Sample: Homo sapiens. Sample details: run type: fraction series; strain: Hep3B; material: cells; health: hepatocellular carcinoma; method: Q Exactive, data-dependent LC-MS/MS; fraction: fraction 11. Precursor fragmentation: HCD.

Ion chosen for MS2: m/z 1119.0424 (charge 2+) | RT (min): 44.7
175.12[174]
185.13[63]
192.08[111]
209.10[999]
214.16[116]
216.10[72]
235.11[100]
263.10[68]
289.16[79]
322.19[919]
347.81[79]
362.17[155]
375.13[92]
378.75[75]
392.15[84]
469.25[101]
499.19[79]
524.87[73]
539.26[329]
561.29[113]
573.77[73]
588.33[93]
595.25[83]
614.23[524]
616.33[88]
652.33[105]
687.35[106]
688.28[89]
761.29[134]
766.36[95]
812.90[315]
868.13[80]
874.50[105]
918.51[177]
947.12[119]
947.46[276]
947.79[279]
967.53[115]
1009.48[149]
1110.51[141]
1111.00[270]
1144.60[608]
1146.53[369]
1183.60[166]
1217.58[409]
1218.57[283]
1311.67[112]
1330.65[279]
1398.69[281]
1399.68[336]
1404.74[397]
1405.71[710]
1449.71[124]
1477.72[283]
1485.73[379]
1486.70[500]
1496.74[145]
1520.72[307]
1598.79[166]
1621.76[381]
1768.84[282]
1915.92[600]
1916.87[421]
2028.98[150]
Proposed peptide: AHIFFTDTC(cam)PEPLFSELGR - almost certain, 99%
Mods: carbamidomethylation on C9; Calculated mass: 2236.0623 Da; Precursor error: +3.6 ppm; Share of listed intensity explained: 34%; Precursor neutral mass: 2236.070 Da; Stretches of unproven order: A1-H2, D7-C9, P10-E11, P12-F14, S15-G18
Marked peaks: y1 = 175.12, b2 = 209.10, b3 = 322.19, b4 = 469.25, y5 = 561.29, b5 = 616.33, y8 = 918.51, precursor-NH3++ = 1110.51, y10 = 1144.60, y13 = 1520.72, y14 = 1621.76, y15 = 1768.84, y16 = 1915.92, y17 = 2028.98